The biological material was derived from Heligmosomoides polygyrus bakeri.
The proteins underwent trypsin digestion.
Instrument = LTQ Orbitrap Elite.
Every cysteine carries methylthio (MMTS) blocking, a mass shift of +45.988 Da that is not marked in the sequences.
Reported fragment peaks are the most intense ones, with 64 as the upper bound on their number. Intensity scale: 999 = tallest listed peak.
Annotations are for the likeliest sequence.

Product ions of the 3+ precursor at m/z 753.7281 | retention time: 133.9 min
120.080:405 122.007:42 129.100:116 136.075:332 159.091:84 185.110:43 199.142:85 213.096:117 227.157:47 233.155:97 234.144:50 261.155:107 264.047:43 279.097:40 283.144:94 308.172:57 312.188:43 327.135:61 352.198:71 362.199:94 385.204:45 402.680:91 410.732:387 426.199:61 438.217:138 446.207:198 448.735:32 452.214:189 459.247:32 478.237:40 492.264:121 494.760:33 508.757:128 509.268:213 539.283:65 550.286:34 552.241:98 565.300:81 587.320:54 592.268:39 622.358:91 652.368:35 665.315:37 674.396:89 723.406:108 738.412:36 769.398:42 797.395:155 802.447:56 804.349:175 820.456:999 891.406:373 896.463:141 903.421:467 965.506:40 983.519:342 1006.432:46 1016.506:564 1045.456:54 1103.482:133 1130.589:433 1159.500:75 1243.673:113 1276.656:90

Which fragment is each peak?
y2 (234.144); y4 (509.268); y5 (622.358); y6 (723.406); y7 (820.456); y7(2+) (410.732); y8 (983.519); y8(2+) (492.264); y9 (1130.589); y10 (1243.673); b2 (279.097); b7 (804.349); b7(2+) (402.680); b8 (903.421); b8(2+) (452.214); b9 (1016.506); b9(2+) (508.757); b10(2+) (565.300); b11 (1276.656); y7-H2O (802.447); y8-H2O (965.506); PNDV internal (426.199); PNDVI internal (539.283); PTLFQ internal (587.320); PNDVII internal (652.368); imm F (120.080); imm Y (136.075)

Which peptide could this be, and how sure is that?
YDAKPNDVIIFYPTLFQSK [0.99]

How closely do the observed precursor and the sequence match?
Taking 753.7281 as the calculated m/z, the error equals +0.1 ppm.